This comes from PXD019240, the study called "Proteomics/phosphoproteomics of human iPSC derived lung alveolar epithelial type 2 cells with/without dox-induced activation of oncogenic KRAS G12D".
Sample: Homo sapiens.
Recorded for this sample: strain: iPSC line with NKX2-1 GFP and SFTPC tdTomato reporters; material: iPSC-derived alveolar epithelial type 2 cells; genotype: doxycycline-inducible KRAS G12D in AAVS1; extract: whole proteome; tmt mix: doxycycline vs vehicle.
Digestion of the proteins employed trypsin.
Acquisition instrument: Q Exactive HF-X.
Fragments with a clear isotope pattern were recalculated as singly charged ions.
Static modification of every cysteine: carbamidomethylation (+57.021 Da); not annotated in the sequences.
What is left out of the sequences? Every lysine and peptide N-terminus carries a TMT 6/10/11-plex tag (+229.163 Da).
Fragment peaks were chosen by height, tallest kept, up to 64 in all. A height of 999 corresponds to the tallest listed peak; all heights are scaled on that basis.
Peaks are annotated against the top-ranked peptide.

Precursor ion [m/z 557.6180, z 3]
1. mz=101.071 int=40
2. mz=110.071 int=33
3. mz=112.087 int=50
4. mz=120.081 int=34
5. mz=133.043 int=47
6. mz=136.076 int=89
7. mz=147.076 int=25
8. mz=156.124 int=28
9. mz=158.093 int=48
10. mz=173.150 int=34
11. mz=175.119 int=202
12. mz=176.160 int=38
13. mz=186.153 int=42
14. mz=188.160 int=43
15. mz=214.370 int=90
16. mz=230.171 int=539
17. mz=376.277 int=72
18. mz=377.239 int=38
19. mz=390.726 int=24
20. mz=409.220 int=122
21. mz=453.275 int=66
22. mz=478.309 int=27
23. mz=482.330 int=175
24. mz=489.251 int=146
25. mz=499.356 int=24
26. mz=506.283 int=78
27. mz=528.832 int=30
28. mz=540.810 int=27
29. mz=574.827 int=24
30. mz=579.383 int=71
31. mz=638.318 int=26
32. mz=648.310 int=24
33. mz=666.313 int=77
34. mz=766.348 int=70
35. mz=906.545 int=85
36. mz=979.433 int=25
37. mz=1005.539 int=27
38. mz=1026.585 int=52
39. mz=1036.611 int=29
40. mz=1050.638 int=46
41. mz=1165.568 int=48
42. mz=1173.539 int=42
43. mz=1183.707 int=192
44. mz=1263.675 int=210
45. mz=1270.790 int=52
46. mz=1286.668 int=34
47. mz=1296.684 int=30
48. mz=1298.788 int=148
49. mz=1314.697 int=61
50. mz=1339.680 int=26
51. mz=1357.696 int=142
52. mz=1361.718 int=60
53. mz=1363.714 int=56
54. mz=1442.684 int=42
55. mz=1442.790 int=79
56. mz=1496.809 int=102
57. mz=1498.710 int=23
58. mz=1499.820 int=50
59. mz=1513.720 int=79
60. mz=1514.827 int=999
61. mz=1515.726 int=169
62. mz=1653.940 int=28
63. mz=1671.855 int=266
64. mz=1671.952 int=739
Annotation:
ion	m/z
y1 +R	175.119
y6	1005.539
y7 +C	1165.568
b1 +F	377.239
b2 +E	506.283
b3 +C	666.313
y1-NH3	158.093
a3	638.318
imm R-NH3	112.087
imm F	120.081
imm C(cam)	133.043
tag ion	230.171
Rank 1: FECPECSKR
Posterior probability: 0.90
Intensity explained: 19% | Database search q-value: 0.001 | Source protein: Transcription factor Sp4 (SP4, Q02446) | Location: 707-715 | Taxon: Homo sapiens | Neutral mass: 1669.832 Da